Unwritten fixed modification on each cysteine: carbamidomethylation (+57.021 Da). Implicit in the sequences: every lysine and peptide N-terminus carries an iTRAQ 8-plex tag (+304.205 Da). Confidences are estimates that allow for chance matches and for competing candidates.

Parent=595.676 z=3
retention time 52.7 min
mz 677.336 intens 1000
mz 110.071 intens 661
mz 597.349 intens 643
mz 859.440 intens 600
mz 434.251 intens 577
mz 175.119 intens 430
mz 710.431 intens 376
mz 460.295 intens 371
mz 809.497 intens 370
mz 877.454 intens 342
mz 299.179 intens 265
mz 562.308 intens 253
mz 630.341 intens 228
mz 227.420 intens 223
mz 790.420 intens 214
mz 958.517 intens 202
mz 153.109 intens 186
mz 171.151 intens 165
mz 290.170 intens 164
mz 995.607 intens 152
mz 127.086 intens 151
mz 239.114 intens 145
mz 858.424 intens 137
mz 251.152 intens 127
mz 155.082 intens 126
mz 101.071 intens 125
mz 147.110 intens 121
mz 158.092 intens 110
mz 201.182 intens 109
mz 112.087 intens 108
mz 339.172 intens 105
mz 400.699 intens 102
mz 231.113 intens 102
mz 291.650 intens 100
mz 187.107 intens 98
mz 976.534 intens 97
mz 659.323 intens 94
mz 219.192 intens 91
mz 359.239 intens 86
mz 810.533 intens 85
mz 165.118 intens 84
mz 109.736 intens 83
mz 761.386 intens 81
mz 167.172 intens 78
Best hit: EQDLSVVIHTLAR - very high
Mods: only the fixed ones | Intensity explained: 76% | Backbone bonds with an ion: 11 of 12 | Measured neutral mass: 1784.006 Da | Order not fixed by the main ion series: L11-A12
Identified fragments: 101.071 imm(Q) | 110.071 imm(H) | 112.087 imm(R-NH3) | 158.092 y1-NH3 | 175.119 y1 | 187.107 int. SV | 239.114 int. HT | 251.152 int. IH | 290.170 y5-H2O++ | 299.179 y5++ | 359.239 y3 | 434.251 b1 | 460.295 y4 | 562.308 b2 | 597.349 y5 | 659.323 b3-H2O | 677.336 b3 | 710.431 y6 | 790.420 b4 | 809.497 y7 | 859.440 b5-H2O | 877.454 b5 | 958.517 b6-H2O | 976.534 b6 | 995.607 y9

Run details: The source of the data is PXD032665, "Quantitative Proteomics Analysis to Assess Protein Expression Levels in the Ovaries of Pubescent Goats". Species: Capra hircus. Sample conditions: strain: Anhui white goat; material: ovary; itraq mix: prepubertal and pubertal ovaries. Proteins were subjected to digestion with trypsin. Mass spectrometer used: Q Exactive HF.